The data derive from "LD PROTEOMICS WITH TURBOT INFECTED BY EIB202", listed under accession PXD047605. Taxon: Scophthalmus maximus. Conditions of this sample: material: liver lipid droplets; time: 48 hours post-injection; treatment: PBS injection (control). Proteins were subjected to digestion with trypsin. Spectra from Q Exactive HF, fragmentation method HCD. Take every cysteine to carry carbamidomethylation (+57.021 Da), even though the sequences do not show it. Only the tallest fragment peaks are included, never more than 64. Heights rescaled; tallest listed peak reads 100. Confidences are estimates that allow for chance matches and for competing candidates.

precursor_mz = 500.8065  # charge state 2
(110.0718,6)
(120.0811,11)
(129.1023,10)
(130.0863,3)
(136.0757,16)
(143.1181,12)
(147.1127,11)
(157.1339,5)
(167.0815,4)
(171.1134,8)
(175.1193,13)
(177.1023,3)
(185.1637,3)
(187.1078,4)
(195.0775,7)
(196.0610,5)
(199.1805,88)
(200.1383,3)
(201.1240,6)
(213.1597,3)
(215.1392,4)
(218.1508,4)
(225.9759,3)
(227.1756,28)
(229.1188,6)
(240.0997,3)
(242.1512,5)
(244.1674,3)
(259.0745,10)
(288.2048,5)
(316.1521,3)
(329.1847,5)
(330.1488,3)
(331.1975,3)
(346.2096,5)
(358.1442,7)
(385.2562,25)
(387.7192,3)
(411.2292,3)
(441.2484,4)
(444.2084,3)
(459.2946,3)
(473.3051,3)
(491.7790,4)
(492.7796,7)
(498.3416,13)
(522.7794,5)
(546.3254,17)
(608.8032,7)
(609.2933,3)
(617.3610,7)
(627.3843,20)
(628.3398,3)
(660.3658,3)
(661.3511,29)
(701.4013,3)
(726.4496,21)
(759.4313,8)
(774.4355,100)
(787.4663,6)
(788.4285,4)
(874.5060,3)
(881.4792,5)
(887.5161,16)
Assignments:
y1-H2O 129.1023
y1-NH3 130.0863
y1 147.1127
a2 199.1805
y2-H2O 200.1383
y2-NH3 201.1240
y2 218.1508
b2 227.1756
internal LD 229.1188
internal LQ 242.1512
internal LDS 316.1521
y3-NH3 329.1847
y3 346.2096
y7²⁺ 387.7192
internal DSLQ 444.2084
y4 459.2946
y5 546.3254
y6 661.3511
y7 774.4355
y8 887.5161
Best match: IILDSLQAK
Confidence: near certain, 99%
Mods: none; Chemical formula: C45H81N11O14; Calculated mass: 999.5964 Da; Precursor mass error: +2.0 ppm; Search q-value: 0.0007; Protein match: von Willebrand factor A domain-containing protein 8 (VWA8, A0A8D3DFM7); Protein positions: 1645-1653; Taxon: Scophthalmus maximus; Order not shown by the fragments: none